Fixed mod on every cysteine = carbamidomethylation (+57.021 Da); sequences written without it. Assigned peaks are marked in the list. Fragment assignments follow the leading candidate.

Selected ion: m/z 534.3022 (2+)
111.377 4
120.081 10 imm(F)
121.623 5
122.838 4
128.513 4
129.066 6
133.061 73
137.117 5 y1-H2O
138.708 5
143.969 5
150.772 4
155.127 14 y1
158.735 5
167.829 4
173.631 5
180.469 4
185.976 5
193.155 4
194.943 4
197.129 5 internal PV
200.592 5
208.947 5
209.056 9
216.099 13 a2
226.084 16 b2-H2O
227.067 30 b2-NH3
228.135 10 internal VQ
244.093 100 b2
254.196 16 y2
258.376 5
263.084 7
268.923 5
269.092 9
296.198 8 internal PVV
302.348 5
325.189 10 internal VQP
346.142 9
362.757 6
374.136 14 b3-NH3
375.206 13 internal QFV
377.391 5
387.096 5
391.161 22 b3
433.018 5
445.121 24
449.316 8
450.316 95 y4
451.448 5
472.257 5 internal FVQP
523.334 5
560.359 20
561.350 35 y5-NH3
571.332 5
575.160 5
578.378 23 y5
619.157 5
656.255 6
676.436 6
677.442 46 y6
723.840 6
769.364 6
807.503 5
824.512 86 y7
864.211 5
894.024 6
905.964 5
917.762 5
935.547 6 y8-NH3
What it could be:
1. DQFVQPVVK(+8.01) (99%)
Precursor error: -0.4 ppm
Matched intensity: 63%
Protein: Osmotically-inducible putative lipoprotein OsmE (osmE, P0ADB2)
Residues: 29-37
Neutral mass: 1066.590 Da
Order not fixed by the main ion series: D1-Q2, P6-V7

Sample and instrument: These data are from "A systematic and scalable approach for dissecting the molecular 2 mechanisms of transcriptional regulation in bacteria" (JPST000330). In terms of species, the sample is from Escherichia coli. The digestion used trypsin. Instrument: LTQ Orbitrap Elite; fragmentation: HCD.